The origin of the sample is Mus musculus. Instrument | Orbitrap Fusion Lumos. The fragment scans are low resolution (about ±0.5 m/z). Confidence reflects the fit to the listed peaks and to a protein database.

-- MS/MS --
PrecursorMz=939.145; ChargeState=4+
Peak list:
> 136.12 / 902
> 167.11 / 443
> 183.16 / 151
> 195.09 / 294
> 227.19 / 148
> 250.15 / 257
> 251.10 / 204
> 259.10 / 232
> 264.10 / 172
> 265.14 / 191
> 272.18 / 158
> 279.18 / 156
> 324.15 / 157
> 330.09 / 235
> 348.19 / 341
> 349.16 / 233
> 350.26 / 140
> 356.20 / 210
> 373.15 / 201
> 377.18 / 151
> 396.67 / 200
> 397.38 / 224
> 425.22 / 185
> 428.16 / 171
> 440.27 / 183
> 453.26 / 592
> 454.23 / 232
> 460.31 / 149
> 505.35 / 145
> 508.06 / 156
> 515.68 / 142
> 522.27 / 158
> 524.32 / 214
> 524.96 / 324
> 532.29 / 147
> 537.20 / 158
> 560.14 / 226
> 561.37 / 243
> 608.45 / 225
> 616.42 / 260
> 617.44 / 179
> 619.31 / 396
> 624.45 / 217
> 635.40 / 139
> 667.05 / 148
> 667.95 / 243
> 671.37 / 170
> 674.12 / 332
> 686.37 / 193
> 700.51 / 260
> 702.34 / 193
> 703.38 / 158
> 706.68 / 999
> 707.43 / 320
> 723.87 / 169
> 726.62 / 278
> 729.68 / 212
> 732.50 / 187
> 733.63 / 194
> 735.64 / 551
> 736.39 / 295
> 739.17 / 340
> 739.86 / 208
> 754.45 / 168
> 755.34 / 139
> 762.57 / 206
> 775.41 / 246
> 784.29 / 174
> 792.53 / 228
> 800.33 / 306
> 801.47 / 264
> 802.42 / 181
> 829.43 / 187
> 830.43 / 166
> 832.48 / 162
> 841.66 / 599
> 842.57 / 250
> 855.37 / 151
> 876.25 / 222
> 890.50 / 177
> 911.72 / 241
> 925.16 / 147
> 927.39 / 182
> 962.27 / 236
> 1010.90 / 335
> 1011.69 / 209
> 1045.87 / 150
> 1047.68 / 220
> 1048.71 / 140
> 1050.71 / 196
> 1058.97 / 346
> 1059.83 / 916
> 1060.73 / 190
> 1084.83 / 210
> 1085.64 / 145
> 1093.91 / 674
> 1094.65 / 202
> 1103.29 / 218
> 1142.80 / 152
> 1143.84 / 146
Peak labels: none
Plausible peptides: no reliable match
Precursor neutral mass: 3752.551 Da